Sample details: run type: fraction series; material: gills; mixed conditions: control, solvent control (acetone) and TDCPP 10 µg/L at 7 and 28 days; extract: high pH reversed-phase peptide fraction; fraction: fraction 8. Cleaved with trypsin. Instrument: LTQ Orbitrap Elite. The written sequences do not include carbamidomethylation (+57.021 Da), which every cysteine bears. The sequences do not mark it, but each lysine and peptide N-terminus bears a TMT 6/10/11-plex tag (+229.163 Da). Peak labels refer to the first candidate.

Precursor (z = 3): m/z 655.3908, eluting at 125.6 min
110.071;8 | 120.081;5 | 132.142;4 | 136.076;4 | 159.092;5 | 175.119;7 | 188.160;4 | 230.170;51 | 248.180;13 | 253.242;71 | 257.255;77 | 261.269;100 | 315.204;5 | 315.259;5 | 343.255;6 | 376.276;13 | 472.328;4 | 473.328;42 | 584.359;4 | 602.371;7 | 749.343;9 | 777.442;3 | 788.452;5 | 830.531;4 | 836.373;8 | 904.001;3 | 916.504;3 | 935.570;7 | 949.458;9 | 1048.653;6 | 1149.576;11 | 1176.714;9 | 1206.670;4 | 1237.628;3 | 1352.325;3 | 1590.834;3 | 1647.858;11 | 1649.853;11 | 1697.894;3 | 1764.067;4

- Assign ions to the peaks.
  120.081,immonium F
159.092,immonium W
230.170,cleaved tag
376.276,y1
473.328,y2
584.359,y3-H2O
602.371,y3
788.452,y4
830.531,b3-H2O
916.504,y5
935.570,b4
1048.653,b5
1176.714,b6

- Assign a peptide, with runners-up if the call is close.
  NKFSIQWEPK
Probability: 0.99
Alternative assignments: n/a